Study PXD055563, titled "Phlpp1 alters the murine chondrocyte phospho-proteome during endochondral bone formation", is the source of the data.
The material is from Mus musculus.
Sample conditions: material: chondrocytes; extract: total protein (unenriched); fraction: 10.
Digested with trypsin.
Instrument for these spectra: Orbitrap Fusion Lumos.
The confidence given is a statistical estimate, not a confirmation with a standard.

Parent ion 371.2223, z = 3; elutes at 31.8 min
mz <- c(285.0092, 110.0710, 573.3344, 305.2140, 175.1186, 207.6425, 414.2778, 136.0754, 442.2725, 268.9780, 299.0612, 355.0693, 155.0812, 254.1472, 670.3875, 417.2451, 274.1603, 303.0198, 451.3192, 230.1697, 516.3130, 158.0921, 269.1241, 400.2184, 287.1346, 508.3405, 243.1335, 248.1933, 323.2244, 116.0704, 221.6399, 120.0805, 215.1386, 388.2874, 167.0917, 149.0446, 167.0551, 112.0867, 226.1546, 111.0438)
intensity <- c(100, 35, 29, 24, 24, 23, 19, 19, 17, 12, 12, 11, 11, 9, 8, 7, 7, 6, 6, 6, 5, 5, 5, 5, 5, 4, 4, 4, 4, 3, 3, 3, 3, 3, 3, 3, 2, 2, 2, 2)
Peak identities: 110.0710 [immonium H], 112.0867 [immonium R-NH3], 158.0921 [y1-NH3], 175.1186 [y1], 221.6399 [b1++], 254.1472 [internal PGV], 287.1346 [y2-NH3], 305.2140 [whole tag], 400.2184 [y3-NH3], 414.2778 [a1], 417.2451 [y3], 442.2725 [b1], 516.3130 [y4], 573.3344 [y5], 670.3875 [y6]
Suggested sequence: (+304.21)-HPGVLER
How sure: very strong, 99%
Mods: a TMTpro tag on the N-terminus
Calculated monoisotopic mass: 1110.6470 Da
Backbone bonds with an ion: 5 of 6
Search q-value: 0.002
Species: Mus musculus